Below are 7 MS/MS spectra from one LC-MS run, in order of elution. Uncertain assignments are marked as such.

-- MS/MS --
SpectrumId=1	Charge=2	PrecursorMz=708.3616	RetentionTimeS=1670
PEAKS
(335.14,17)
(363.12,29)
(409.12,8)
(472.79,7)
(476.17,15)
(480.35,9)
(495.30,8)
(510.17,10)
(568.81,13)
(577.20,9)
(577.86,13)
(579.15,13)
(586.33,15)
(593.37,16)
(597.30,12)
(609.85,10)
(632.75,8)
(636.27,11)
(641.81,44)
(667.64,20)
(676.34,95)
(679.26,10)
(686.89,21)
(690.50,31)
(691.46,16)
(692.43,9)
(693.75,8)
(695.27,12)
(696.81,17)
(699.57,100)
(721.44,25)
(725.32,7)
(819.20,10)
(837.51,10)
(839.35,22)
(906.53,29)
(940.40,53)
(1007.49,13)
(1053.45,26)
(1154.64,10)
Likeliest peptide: (+229.16)-LHLQGQTM(+15.99)QD, probability 99%
Theoretical neutral mass: 1414.7078 Da; Mass error: +0.6 ppm; Taxon: Homo sapiens
Fragment ions:
409.12	y(3)
480.35	b(2)
510.17	y(4)
577.86	b(8) 2+
593.37	b(3)
641.81	b(9) 2+
695.27	y(6)
699.57	parent-H2O 2+
721.44	b(4)
906.53	b(6)
1007.49	b(7)
1154.64	b(8)

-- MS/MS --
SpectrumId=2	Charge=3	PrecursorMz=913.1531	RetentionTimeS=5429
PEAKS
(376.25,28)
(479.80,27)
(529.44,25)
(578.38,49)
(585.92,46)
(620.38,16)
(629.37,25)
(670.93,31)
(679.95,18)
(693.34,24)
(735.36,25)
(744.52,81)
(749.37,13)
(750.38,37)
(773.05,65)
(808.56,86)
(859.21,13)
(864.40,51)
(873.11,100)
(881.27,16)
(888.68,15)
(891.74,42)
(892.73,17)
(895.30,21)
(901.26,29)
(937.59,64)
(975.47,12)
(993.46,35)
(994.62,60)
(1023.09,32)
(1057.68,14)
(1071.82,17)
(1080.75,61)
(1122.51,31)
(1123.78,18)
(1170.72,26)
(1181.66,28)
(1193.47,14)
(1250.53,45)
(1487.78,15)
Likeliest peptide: (+229.16)-K(+229.16)LEEVLSTEGAEENGN(+0.98)SDK(+229.16), probability 95%
Theoretical neutral mass: 2736.4274 Da; Mass error: +3.7 ppm; Taxon: Homo sapiens
Fragment ions:
376.25	y(1)
479.80	b(4) 2+
529.44	b(5) 2+
578.38	y(3)
585.92	b(6) 2+
620.38	b(7)-H2O 2+
629.37	b(7) 2+
679.95	b(8) 2+
693.34	y(4)
735.36	b(9)-H2O 2+
744.52	b(9) 2+
750.38	y(5)
773.05	b(10) 2+
808.56	b(11) 2+
864.40	y(6)
873.11	b(12) 2+
937.59	b(13) 2+
975.47	y(7)-H2O
993.46	y(7)
994.62	b(14) 2+
1023.09	b(15) 2+
1057.68	b(5)
1071.82	b(16)-H2O 2+
1080.75	b(16) 2+
1122.51	y(8)
1170.72	b(6)
1181.66	b(18) 2+
1193.47	y(9)
1250.53	y(10)
1487.78	b(9)

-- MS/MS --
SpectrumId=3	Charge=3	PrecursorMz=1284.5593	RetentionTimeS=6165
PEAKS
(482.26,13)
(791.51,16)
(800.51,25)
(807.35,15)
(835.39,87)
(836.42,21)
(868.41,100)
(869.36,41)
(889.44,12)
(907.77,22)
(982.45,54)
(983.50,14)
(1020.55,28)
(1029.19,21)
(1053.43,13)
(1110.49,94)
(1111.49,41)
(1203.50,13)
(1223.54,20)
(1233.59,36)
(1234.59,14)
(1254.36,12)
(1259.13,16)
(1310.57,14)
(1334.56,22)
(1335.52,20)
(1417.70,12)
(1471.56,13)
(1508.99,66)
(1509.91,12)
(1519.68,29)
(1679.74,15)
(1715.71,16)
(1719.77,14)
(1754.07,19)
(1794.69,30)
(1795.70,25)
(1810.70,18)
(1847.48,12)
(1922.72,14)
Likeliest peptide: (+229.16)-AIC(+57.02)TC(+57.02)PPGFTGGAC(+57.02)DQDVDEC(+57.02)SIGANPC(+57.02)EHLGR isolated at M+1, probability 98%
Theoretical neutral mass: 3849.6476 Da; Taxon: Homo sapiens
Fragment ions:
482.26	y(4)
800.51	y(14) 2+
807.35	a(5)
835.39	b(5)
836.42	b(5) iso1
868.41	y(7)
869.36	y(7) iso1
907.77	y(16) 2+
982.45	y(8)
983.50	y(8) iso1
1029.19	y(18) 2+
1053.43	y(9)
1110.49	y(10)
1111.49	y(10) iso1
1223.54	y(11)
1233.59	b(9)
1234.59	b(9) iso1
1259.13	y(23) 2+
1310.57	y(12)
1334.56	b(10)
1335.52	b(10) iso1
1508.99	y(28) 2+
1519.68	b(13)
1679.74	b(14)
1754.07	b(30) 2+
1794.69	b(15)
1795.70	b(15) iso1
1810.70	b(31) 2+
1922.72	b(16)

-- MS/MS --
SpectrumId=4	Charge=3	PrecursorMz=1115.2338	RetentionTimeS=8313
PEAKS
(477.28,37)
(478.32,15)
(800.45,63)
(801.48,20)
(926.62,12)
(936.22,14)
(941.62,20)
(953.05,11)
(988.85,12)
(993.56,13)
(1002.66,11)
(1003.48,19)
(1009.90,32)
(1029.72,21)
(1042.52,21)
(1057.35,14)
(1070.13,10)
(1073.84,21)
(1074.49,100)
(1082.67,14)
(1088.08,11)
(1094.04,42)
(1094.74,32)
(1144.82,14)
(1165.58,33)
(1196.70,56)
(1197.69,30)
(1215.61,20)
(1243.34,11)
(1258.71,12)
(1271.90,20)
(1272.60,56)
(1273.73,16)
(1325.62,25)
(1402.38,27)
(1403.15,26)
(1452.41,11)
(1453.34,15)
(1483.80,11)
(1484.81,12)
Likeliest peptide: (+229.16)-AVM(+15.99)SGIHPAEDTEGTEFEPEGLPEVVK(+229.16) isolated at M+1, probability 90%
Theoretical neutral mass: 3341.6743 Da; Taxon: Homo sapiens
Fragment ions:
800.45	y(5)
801.48	y(5) iso1
936.22	b(16) 2+ or y(15)-H2O 2+
941.62	b(7)
1009.90	b(17) 2+
1073.84	b(18) 2+
1082.67	y(8)-NH3
1196.70	y(9)
1197.69	y(9) iso1
1215.61	b(21) 2+
1271.90	b(22) 2+
1325.62	y(10) or a(11)

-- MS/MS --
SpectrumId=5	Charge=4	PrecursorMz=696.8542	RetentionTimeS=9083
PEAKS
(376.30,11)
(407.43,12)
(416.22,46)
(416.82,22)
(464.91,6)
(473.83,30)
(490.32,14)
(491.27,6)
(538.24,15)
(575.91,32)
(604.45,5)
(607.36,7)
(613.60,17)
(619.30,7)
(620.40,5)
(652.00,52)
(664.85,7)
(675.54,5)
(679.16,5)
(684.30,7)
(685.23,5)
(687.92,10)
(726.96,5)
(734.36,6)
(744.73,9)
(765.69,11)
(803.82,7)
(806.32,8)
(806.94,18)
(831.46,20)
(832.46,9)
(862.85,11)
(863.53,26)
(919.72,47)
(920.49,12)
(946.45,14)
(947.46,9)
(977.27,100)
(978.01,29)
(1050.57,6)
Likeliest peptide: (+229.16)-SHSDSLDHDIFQLIDPDENK(+229.16) isolated at M+1, probability 90%
Theoretical neutral mass: 2782.3815 Da; Taxon: Homo sapiens
Fragment ions:
376.30	y(1)
416.22	y(5) 2+
473.83	y(6) 2+
490.32	y(2)
491.27	y(2) iso1
538.24	b(12) 3+
575.91	b(13) 3+
613.60	b(14) 3+
619.30	y(3)
652.00	b(15) 3+
734.36	y(4)
765.69	b(18) 3+
806.32	b(12) 2+
831.46	y(5)
832.46	y(5) iso1
862.85	b(13) 2+
919.72	b(14) 2+
946.45	y(6)
947.46	y(6) iso1
977.27	b(15) 2+

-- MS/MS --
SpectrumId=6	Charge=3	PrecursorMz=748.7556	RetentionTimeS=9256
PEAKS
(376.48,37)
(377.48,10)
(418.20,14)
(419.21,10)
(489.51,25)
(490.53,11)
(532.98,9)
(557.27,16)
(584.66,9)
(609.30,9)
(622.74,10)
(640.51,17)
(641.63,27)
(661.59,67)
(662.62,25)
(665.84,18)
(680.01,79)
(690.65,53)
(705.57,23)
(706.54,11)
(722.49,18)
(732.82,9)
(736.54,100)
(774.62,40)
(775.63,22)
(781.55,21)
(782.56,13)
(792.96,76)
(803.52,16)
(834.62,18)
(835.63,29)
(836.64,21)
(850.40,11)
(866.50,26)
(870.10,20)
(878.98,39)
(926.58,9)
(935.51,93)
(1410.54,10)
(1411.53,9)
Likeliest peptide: (+229.16)-HEVSVPYAMNLLN(+0.98)GIK(+229.16), probability 40%; (+229.16)-HEVSVPYAMN(+0.98)LLNGIK(+229.16), probability 20%; anything else, probability 40%
Fragment ions for the leading candidate:
376.48	y(1)
377.48	y(1) iso1
489.51	y(2)
557.27	b(8) 2+
622.74	b(9) 2+
661.59	y(4)
662.62	y(4) iso1
732.82	y(11) 2+
774.62	y(5)
775.63	y(5) iso1
781.55	b(5)
782.56	b(5) iso1
850.40	b(13) 2+

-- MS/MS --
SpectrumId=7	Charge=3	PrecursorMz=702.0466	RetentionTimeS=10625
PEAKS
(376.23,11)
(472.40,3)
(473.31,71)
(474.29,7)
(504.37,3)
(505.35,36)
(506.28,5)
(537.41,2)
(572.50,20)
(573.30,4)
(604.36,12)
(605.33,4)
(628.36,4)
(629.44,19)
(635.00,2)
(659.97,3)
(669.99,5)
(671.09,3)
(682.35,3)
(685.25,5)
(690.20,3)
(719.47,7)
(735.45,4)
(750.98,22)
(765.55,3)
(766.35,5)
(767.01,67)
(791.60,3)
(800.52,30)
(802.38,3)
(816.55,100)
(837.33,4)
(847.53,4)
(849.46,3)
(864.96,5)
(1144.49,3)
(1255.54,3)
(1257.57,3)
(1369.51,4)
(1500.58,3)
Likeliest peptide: (+229.16)-NN(+0.98)GNWQEALQFVPK(+229.16), probability 50%; (+229.16)-NNGNWQ(+0.98)EALQFVPK(+229.16), probability 25%; (+229.16)-NNGN(+0.98)WQEALQFVPK(+229.16), probability 10%; (+229.16)-N(+0.98)NGNWQEALQFVPK(+229.16), probability 10%
Taxon: Homo sapiens
Fragment ions for the leading candidate:
376.23	y(1)
473.31	y(2)
474.29	y(2) iso1
537.41	b(7) 2+
572.50	y(3) or y(8)-NH3 2+
629.44	b(9) 2+
719.47	y(4)
767.01	b(11) 2+
816.55	b(12) 2+
847.53	y(5)
864.96	b(13) 2+
1144.49	b(8)
1257.57	b(9)

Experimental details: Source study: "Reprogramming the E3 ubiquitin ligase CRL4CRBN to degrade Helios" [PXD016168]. Sample: Homo sapiens. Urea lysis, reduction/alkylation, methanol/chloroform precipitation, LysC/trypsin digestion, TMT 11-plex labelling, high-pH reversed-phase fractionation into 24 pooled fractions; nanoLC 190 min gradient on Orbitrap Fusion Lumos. Experimental condition: run type: fraction series; strain: Jurkat; material: cells; health: T-cell acute lymphoblastic leukemia cell line; time: 4 hours; tmt channels: vehicle (DMSO) x3, ALV1 1 µM, ALV2 1 µM; fraction: 5. The digestion used trypsin. Spectra were recorded on Orbitrap Fusion Lumos using CID fragmentation. The fragment scans are low resolution (about ±0.5 m/z).